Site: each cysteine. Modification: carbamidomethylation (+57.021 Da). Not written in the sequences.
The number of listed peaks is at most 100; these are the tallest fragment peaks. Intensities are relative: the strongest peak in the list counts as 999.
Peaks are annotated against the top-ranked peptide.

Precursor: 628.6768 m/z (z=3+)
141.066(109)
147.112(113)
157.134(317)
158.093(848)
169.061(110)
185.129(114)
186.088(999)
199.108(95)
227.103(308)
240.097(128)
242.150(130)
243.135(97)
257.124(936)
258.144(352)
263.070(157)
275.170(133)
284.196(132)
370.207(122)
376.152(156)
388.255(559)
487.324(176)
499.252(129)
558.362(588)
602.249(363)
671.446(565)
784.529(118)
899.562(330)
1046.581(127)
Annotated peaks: 147.112: y1 +K | 275.170: y2 +Q | 388.255: y3 +L | 487.324: y4 +V | 558.362: y5 +A | 671.446: y6 +I | 784.529: y7 +L | 899.562: y8 +D | 1046.581: y9 +M(ox) | 186.088: b2 +NA | 257.124: b3 +A | 370.207: b4 +I | 499.252: b5 +E | 258.144: y2-NH3 | 169.061: b2-NH3 | 240.097: b3-NH3 | 158.093: a2 | 157.134: int. AI-CO | 185.129: int. AI | 199.108: int. EP-CO | 227.103: int. EP | 242.150: int. LQ | 243.135: int. IE | 263.070: int. M(ox)D | 284.196: int. IAV | 376.152: int. IM(ox)D | 602.249: int. PEIM(ox)D
ID: NAAIEPEIM(ox)DLIAVLQK - 0.99
Mods: oxidation on M9 | Formula: C83H142N20O27S | Monoisotopic mass: 1883.0074 Da | Precursor error: +0.6 ppm | Explained intensity: 99% | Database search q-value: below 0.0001 | Observed mass: 1883.009 Da | Order not fixed by the main ion series: N1-A2, P6-I8

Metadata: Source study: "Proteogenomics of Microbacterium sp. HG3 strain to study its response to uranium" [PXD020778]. The origin of the sample is Microbacterium sp. Recorded for this sample: strain: HG3. enzyme=trypsin. The spectra were recorded on Q Exactive HF.